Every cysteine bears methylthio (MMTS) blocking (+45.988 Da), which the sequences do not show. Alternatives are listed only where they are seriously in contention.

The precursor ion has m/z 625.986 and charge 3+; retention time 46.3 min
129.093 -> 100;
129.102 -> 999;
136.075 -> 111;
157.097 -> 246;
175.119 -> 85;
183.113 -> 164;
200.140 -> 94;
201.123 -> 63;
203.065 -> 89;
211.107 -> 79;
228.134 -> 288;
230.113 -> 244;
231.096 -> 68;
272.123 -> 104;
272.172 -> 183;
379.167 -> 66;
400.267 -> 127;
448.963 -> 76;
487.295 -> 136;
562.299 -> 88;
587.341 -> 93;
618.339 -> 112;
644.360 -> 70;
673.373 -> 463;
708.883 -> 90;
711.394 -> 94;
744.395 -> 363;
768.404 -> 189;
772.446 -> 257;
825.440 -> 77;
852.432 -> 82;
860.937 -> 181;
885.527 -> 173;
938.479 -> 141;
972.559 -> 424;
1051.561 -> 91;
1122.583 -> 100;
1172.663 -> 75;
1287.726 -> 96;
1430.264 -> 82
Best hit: GVDSTEDSISLVWSKPR - secure, 99%
Theoretical neutral mass: 1874.9374 Da
Backbone bonds with an ion: 13 of 16
Order not shown by the fragments: G1-V2, S4-T5, S8-I9
Peaks accounted for:
y1	175.119
y2	272.172
y3	400.267
y4	487.295
y5	673.373
y6	772.446
y7	885.527
y8	972.559
y10	1172.663
y11	1287.726
y11^2	644.360
y12^2	708.883
b2	157.097
b3	272.123
a2	129.102
prec^2	938.479
SI-H2O internal	183.113
SI internal	201.123
DS internal	203.065
TE internal	231.096

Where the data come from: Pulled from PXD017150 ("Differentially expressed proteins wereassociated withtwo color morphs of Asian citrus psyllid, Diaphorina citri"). Sample origin: Diaphorina citri. Enzyme used for proteolysis: trypsin. Acquisition was done on Q Exactive.